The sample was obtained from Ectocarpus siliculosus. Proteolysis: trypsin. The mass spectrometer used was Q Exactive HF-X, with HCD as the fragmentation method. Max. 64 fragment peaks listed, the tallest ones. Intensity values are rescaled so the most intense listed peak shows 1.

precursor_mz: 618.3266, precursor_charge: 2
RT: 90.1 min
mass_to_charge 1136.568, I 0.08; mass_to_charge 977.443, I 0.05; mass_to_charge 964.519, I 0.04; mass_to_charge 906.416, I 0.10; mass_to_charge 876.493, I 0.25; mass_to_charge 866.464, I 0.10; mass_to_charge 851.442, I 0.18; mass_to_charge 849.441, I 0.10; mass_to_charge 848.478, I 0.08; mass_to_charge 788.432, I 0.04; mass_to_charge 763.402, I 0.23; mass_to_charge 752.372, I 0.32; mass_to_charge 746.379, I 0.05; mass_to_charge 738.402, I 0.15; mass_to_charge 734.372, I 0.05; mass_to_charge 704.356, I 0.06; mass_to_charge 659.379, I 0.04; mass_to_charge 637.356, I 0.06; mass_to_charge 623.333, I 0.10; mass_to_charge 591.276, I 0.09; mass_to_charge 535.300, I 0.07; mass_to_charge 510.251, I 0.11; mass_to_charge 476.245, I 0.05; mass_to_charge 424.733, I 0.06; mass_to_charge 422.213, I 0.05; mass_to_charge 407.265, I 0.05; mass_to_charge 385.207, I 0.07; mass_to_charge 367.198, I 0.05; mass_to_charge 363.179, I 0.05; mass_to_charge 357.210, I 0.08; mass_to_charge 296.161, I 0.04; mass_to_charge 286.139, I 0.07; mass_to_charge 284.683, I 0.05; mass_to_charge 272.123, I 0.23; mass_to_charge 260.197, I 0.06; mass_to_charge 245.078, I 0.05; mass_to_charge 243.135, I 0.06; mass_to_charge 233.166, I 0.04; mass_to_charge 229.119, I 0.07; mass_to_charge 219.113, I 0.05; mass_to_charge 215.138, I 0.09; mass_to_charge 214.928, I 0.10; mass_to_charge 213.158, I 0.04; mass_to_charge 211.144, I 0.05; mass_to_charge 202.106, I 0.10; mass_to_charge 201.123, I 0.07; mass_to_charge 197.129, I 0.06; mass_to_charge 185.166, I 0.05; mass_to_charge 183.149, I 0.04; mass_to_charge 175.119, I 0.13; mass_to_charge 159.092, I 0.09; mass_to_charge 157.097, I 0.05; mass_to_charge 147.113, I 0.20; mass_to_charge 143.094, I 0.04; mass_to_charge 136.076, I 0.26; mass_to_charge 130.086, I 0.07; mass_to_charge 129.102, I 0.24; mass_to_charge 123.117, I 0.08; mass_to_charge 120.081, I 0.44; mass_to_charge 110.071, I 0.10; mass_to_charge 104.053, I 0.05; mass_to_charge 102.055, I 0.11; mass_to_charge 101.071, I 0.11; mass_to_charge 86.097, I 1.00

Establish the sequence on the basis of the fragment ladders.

Taking the precursor at m/z 618.3266 with its charge of 2+, we get a neutral mass of 1234.639 Da.

From the C-terminus, the y series, with water plus one proton (19.018) as its origin:
y1 175.119: +156.101 = R
y3 363.179: +188.060 = a gap consistent with G + M, or S + T
y4 510.251: +147.072 = F
y5 623.333: +113.082 = L/I
y6 752.372: +129.039 = E
y7 851.442: +99.070 = V
y8 964.519: +113.077 = L/I
y10 1136.568: +172.049 = a gap consistent with D + G
The gap from the last y ion to the whole peptide (MH+) is 99.08, which corresponds to V

b series (read from the N-terminus; start 1.007, a proton):
b? 157.097: +156.090 = a gap consistent with R, or G + V
b? 272.123: +115.026 = D
b? 385.207: +113.084 = L/I

Given the precursor mass, the b ion at 157.097 and the y ion at 1136.568 break bonds that are 57.01 apart: G

Partial sequence: VGDLVELF<gap 188.060>R. Mass does not tell L from I, so L stands for either.

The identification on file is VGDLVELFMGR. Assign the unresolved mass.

MG weighs 188.062, for the gap of 188.060.
The whole peptide comes to 1234.638 Da, against 1234.639 measured.

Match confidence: secure
Assigned peaks:
86.097,immonium L/I
102.055,immonium E
104.053,immonium M
120.081,immonium F
129.102,a2
157.097,b2
175.119,y1
185.166,internal LV-CO
201.123,internal DL-CO
213.158,internal LV
215.138,internal EL-CO
229.119,internal DL
243.135,internal EL
272.123,b3
286.139,internal GDL
357.210,a4
363.179,y3
367.198,b4-H2O
385.207,b4
510.251,y4
623.333,y5
734.372,y6-H2O
752.372,y6
851.442,y7
964.519,y8
1136.568,y10